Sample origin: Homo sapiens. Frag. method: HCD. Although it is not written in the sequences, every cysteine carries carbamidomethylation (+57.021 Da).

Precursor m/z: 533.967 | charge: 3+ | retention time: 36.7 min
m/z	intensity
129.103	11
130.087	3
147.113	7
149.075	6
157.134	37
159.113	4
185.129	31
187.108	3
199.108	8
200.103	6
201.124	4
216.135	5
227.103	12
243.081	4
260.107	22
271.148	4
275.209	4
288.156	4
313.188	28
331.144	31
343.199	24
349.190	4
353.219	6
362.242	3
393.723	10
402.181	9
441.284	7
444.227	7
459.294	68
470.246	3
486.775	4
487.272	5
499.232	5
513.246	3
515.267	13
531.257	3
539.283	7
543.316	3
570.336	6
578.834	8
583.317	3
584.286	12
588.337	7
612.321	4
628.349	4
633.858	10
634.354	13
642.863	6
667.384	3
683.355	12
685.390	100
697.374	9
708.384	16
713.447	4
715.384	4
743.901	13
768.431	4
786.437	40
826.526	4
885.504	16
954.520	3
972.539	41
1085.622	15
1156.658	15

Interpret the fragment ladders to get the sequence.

Precursor m/z 533.967, charge 3+, neutral mass 1598.879 Da.

y series | from C-terminus | start H2O + H+ (19.018):
y1 147.113: +128.095 = K
y2 275.209: +128.096 = K
y3 362.242: +87.033 = S
y4 459.294: +97.052 = P
y5 588.337: +129.043 = E
y6 685.390: +97.053 = P
y7 786.437: +101.047 = T
y8 885.504: +99.067 = V
y9 972.539: +87.035 = S
y10 1085.622: +113.083 = L/I
y11 1156.658: +71.036 = A
Last y -> MH+ (whole peptide): 443.23 = a stretch of undetermined residues

b series read N-terminus first; origin at a proton (1.007):
b2 185.129: +184.122 = a gap that fits A + L/I (order open)
b4 444.227: +259.098 = a gap that fits C(+57.02) + V, or M + Q (order open)
b5 515.267: +71.040 = A
b6 628.349: +113.082 = L/I
b7 715.384: +87.035 = S

Sequence with mass gaps: <gap 184.122><gap 259.098>ALSVTPEPSKK. Any L could be I.

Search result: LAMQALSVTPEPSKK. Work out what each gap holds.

The gap of 184.122 is LA, calculated 184.121.
The gap of 259.098 is MQ, calculated 259.099.
The whole peptide comes to 1598.870 Da, against 1598.879 measured.

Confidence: 0.99
Matched peaks: 129.103: y1-18, 130.087: y1-17, 147.113: y1, 157.134: a2, 159.113: internal SV-28, 185.129: b2, 187.108: internal SV, 199.108: internal TP, 200.103: internal QA, 201.124: internal LS, 216.135: internal SK, 227.103: internal PE, 260.107: internal MQ, 275.209: y2, 288.156: internal SVT, 313.188: internal QAL, 331.144: internal AMQ, 343.199: y6(2+), 362.242: y3, 393.723: y7(2+), 402.181: internal AMQA, 441.284: y4-18, 444.227: b4, 459.294: y4, 486.775: y9(2+), 487.272: a5, 515.267: b5, 539.283: internal PEPSK, 543.316: y10(2+), 578.834: y11(2+), 588.337: y5, 628.349: b6, 633.858: y12-18(2+), 634.354: y12-17(2+), 642.863: y12(2+), 667.384: y6-18, 685.390: y6, 697.374: b7-18, 708.384: y13(2+), 715.384: b7, 743.901: y14(2+), 768.431: y7-18, 786.437: y7, 885.504: y8, 954.520: y9-18, 972.539: y9, 1085.622: y10, 1156.658: y11